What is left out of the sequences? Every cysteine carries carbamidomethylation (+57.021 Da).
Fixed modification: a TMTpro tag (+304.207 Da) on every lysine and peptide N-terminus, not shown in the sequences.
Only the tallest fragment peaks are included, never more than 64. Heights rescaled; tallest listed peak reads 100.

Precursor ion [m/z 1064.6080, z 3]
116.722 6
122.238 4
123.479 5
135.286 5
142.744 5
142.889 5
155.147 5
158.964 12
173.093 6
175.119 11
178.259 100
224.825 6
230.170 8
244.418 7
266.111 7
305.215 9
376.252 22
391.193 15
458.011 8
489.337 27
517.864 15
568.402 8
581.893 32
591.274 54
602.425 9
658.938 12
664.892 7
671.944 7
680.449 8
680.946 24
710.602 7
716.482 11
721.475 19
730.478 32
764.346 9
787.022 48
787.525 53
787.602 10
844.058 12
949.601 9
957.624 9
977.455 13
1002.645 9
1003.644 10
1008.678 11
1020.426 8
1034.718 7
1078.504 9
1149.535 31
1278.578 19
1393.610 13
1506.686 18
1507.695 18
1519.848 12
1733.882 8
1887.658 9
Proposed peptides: {"ALIKQPTVLILDEATSALDAESER": "99%"}
Modified residues: only the fixed ones
Precursor mass error: +2.4 ppm
Bond coverage: 17 of 23
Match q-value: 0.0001
Peak labels: 173.09 [int(AT)], 175.12 [y1], 305.22 [intact tag], 376.25 [b1], 391.19 [y3], 489.34 [b2], 517.86 [b4(2+)], 581.89 [b5(2+)], 591.27 [y5], 602.43 [b3], 671.94 [b7-H2O(2+)], 680.95 [b7(2+)], 721.48 [b8-H2O(2+)], 730.48 [b8(2+)], 787.02 [b9(2+)], 787.53 [b9(2+) isotope], 957.62 [b12(2+)], 977.46 [y9], 1034.72 [b4], 1078.50 [y10], 1149.54 [y11], 1278.58 [y12], 1393.61 [y13], 1506.69 [y14], 1507.70 [y14 isotope]

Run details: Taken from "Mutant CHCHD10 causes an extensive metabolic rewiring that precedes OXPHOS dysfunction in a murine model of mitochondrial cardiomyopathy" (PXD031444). Organism(s): Mus musculus. Conditions of this sample: material: heart. For digestion, trypsin was used. The instrument in this experiment was Orbitrap Fusion Lumos; ions were fragmented by HCD.